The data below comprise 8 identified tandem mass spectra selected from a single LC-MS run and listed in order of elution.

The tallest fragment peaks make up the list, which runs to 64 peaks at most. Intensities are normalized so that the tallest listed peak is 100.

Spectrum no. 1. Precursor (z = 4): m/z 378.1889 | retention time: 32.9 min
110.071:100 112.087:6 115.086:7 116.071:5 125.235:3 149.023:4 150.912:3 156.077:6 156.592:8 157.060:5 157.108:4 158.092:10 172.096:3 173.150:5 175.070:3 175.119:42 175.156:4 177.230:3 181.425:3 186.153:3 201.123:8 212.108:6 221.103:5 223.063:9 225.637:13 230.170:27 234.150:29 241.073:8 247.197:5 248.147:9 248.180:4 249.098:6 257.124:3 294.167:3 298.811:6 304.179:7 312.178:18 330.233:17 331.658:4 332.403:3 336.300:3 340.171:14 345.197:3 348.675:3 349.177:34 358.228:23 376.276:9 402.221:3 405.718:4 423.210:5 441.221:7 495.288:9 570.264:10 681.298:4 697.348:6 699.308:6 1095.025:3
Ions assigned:
- y1, 175.119
- y2, 312.178
- y2++, 156.592
- y3, 441.221
- y4, 570.264
- y5, 699.308
- b1, 358.228
- b2, 495.288
- b2++, 248.147
- b4, 697.348
- b4++, 349.177
- b5++, 405.718
- y1-H2O, 157.108
- y1-NH3, 158.092
- y2-H2O, 294.167
- y3-H2O, 423.210
- y3-H2O++, 212.108
- y5-H2O, 681.298
- b4-H2O++, 340.171
- a1, 330.233
- immonium H, 110.071
- immonium R-NH3, 112.087
- cleaved tag, 230.170
Top candidate: [TMT6plex]-QHSDLEEEHR picked at isotope +1 (confidence 99%)

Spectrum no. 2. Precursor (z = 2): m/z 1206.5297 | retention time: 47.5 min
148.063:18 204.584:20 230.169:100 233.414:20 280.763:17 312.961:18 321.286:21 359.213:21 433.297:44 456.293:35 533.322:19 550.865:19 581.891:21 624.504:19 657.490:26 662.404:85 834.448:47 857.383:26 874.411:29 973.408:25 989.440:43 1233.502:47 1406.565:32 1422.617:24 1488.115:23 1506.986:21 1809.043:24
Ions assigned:
- y2, 433.297
- y5, 662.404
- y7, 834.448
- y13, 1422.617
- b1, 359.213
- b5, 874.411
- b6, 989.440
- b8, 1233.502
- b5-NH3, 857.383
- cleaved tag, 230.169
Top candidate: [TMT6plex]-ERDEDDEDGDGDGDGATGK[TMT6plex] picked at isotope +1 (confidence 90%)

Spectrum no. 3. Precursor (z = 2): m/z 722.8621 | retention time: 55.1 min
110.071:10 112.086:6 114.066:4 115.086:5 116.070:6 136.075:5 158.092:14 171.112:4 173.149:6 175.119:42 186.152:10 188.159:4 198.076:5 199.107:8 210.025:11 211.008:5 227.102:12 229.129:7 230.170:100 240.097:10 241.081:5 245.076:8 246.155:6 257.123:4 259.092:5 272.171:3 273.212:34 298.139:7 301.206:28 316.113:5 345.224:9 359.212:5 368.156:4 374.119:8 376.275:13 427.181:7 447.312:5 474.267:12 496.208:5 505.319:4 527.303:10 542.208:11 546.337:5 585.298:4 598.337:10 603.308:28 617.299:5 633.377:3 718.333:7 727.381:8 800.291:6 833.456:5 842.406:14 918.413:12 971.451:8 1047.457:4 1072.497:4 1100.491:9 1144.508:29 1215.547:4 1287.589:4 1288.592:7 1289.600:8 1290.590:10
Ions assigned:
- y1, 175.119
- y2, 246.155
- y3, 345.224
- y4, 474.267
- y5, 603.308
- y6, 718.333
- y8, 918.413
- y9, 1047.457
- y10, 1144.508
- b1, 301.206
- b3, 527.303
- b4, 598.337
- b5, 727.381
- b6, 842.406
- b7, 971.451
- b8, 1100.491
- y1-NH3, 158.092
- y2-NH3, 229.129
- y5-H2O, 585.298
- a1, 273.212
- a8, 1072.497
- internal VA, 171.112
- internal PE-CO, 199.107
- internal PE, 227.102
- internal EE-H2O, 241.081
- internal ED, 245.076
- internal EE, 259.092
- internal PEA, 298.139
- internal AED, 316.113
- internal EDE, 374.119
- internal PEAE, 427.181
- internal PEAED, 542.208
- immonium R-NH3, 112.086
- cleaved tag, 230.170
Top candidate: [TMT6plex]-APEAEDEEVAR (confidence 99%)

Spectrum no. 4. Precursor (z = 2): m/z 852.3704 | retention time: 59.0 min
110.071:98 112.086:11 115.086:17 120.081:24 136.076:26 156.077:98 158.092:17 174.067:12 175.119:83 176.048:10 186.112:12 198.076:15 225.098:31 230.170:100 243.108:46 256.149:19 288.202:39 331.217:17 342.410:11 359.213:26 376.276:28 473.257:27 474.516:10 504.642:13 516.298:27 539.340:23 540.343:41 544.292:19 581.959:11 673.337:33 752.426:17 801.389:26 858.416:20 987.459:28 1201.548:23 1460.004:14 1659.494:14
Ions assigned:
- y1, 156.077
- y2, 243.108
- b1, 359.213
- b2, 473.257
- b3, 544.292
- b4, 673.337
- b5, 801.389
- b6, 858.416
- b7, 987.459
- b9, 1201.548
- y2-H2O, 225.098
- a1, 331.217
- a3, 516.298
- immonium H, 110.071
- cleaved tag, 230.170
Top candidate: [TMT6plex]-ENAEQGEVDMESH (confidence 99%)

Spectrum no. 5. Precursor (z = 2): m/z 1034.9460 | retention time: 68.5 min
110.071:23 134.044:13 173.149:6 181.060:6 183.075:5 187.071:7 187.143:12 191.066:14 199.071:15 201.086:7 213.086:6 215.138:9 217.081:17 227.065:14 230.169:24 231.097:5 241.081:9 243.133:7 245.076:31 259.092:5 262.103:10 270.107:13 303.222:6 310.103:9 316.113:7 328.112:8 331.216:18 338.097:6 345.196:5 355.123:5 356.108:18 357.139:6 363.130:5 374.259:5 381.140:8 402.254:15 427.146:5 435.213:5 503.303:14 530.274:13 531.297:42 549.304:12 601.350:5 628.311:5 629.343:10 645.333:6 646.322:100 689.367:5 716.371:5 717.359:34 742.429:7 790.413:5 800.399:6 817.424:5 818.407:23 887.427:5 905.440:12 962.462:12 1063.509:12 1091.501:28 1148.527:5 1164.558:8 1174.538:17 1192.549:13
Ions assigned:
- y1, 134.044
- y2, 191.066
- y3, 262.103
- b1, 331.216
- b2, 402.254
- b3, 531.297
- b4, 646.322
- b5, 717.359
- b6, 818.407
- b7, 905.440
- b8, 962.462
- b9, 1091.501
- b10, 1192.549
- b4-H2O, 628.311
- b6-H2O, 800.399
- b7-H2O, 887.427
- b10-H2O, 1174.538
- a1, 303.222
- a2, 374.259
- a3, 503.303
- a5, 689.367
- a6, 790.413
- a9, 1063.509
- a10, 1164.558
- internal AE-H2O, 183.075
- internal N[Deamidated]A, 187.071
- internal TL-CO, 187.143
- internal AE, 201.086
- internal ET-H2O, 213.086
- internal TL, 215.138
- internal EN[Deamidated]-CO, 217.081
- internal EN[Deamidated]-H2O, 227.065
- internal ET, 231.097
- internal EE-H2O, 241.081
- internal LE, 243.133
- internal EN[Deamidated], 245.076
- internal EE, 259.092
- internal AEN[Deamidated], 316.113
- cleaved tag, 230.169
Top candidate: [TMT6plex]-TAEN[Deamidated]ATSGETLEEN[Deamidated]EAGD (confidence 98%)

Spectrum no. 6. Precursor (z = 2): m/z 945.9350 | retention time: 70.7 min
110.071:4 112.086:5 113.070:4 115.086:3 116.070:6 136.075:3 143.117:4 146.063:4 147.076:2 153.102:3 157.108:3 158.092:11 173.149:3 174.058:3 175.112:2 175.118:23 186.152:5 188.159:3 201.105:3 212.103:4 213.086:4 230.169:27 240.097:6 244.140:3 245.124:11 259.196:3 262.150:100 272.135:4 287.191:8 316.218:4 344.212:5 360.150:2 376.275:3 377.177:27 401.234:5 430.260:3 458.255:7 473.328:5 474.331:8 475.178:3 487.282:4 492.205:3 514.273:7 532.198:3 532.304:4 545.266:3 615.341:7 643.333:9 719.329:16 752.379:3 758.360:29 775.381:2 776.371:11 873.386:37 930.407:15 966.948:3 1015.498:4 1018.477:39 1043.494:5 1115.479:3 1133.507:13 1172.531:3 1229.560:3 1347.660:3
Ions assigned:
- y1, 175.118
- y2, 262.150
- y3, 377.177
- y4, 492.205
- y7, 719.329
- y10, 1018.477
- y11, 1133.507
- b1, 287.191
- b2, 344.212
- b3, 401.234
- b4, 458.255
- b6, 643.333
- b7, 758.360
- b8, 873.386
- b9, 930.407
- b10, 1043.494
- b11, 1172.531
- b12, 1229.560
- y1-H2O, 157.108
- y1-NH3, 158.092
- y2-H2O, 244.140
- y2-NH3, 245.124
- y3-NH3, 360.150
- y4-NH3, 475.178
- y5-NH3, 532.198
- a1, 259.196
- a2, 316.218
- a4, 430.260
- a6, 615.341
- a10, 1015.498
- immonium R-NH3, 112.086
- cleaved tag, 230.169
Top candidate: [TMT6plex]-GGGGGQDN[Deamidated]GLEGLGN[Deamidated]DSR (confidence 99%)

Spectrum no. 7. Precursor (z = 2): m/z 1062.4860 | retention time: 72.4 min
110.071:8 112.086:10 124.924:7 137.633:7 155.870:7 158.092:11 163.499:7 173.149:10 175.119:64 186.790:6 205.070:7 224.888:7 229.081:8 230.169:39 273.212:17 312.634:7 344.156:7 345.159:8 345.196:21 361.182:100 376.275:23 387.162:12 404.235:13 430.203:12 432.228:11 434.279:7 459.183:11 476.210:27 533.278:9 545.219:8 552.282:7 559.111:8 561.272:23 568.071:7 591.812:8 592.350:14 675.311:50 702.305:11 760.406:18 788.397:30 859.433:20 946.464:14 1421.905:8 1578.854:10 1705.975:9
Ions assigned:
- y1, 175.119
- y3, 361.182
- y4, 476.210
- y6, 702.305
- b1, 345.196
- b2, 432.228
- b3, 561.272
- b4, 675.311
- b5, 788.397
- b6, 859.433
- b7, 946.464
- y1-NH3, 158.092
- y3-NH3, 344.156
- y4-NH3, 459.183
- a2, 404.235
- a3, 533.278
- a5, 760.406
- immonium R-NH3, 112.086
- cleaved tag, 230.169
Top candidate: [TMT6plex]-DSENLASPSEYPEN[Deamidated]GER (confidence 90%)

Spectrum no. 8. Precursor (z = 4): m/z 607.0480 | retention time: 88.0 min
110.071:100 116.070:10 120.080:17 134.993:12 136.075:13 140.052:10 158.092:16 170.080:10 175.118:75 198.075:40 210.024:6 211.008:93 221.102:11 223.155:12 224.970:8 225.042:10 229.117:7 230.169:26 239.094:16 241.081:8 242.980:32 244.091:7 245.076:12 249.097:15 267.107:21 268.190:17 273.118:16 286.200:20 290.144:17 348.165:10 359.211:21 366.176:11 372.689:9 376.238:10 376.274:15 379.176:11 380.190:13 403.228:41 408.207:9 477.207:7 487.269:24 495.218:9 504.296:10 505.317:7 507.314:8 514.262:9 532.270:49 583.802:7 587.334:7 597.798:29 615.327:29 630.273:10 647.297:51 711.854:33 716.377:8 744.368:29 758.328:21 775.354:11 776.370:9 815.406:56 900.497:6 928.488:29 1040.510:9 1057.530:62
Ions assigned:
- y1, 175.118
- y2, 290.144
- y3, 403.228
- y4, 532.270
- y5, 647.297
- y6, 775.354
- b1, 359.211
- b2, 487.269
- b3, 615.327
- b4, 744.368
- b5, 815.406
- b6, 928.488
- b7, 1057.530
- b8++, 597.798
- b10++, 711.854
- b11++, 776.370
- y1-NH3, 158.092
- y2-NH3, 273.118
- y4-H2O, 514.262
- y5-NH3, 630.273
- y6-NH3, 758.328
- y6-H2O++, 379.176
- b7-NH3, 1040.510
- a3, 587.334
- a4, 716.377
- a6, 900.497
- internal ID, 229.117
- internal QN[Deamidated], 244.091
- internal DE, 245.076
- internal EH-H2O, 249.097
- internal EH, 267.107
- internal HID, 366.176
- internal IEH, 380.190
- internal EHID, 495.218
- immonium H, 110.071
- cleaved tag, 230.169
Top candidate: [TMT6plex]-EQQEAIEHIDEVQN[Deamidated]EIDR (confidence 99%)

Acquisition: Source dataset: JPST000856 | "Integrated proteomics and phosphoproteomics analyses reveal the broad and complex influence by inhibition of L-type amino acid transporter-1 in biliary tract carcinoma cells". Sample species: Homo sapiens. Sample conditions: strain: KKU-055; material: biliary tract cancer cells; extract: whole proteome. Proteolysis was carried out with trypsin. The experiment used Q Exactive as its mass spectrometer.